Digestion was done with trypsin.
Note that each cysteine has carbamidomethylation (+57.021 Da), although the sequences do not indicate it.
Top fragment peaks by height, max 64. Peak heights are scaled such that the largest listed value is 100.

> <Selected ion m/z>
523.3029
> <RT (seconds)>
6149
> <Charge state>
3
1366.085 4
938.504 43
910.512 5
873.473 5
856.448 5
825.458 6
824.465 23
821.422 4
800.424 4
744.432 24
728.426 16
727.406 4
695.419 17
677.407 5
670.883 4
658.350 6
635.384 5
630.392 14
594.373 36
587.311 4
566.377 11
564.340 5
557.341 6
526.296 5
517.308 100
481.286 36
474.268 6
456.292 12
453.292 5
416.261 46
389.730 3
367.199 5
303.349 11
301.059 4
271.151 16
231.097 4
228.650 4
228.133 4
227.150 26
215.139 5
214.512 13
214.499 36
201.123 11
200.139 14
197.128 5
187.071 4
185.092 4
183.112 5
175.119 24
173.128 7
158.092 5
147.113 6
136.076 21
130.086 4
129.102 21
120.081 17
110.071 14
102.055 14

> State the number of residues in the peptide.
Length: 14 residues.

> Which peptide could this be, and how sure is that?
RNPILTENITGLAR (prob. 0.99)

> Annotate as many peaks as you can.
- 102.055: imm. E
- 158.092: y1-NH3
- 175.119: y1
- 197.128: int LT-H2O
- 200.139: int NI-CO
- 215.139: int LT
- 228.133: int NI
- 231.097: int TE
- 271.151: b2
- 416.261: y4
- 453.292: a4
- 481.286: b4
- 517.308: y5
- 526.296: b9^2
- 566.377: a5
- 594.373: b5
- 630.392: y6
- 677.407: b6-H2O
- 695.419: b6
- 727.406: y7-NH3
- 744.432: y7
- 824.465: b7
- 856.448: y8-NH3
- 873.473: y8
- 910.512: a8
- 938.504: b8

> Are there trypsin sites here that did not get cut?
Yes, 1: after R1.

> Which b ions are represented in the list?
b2, b4, b5, b6, b7, b8 and b9.

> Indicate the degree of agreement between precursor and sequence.
The calculated m/z is 523.3020, so the error is +1.7 ppm.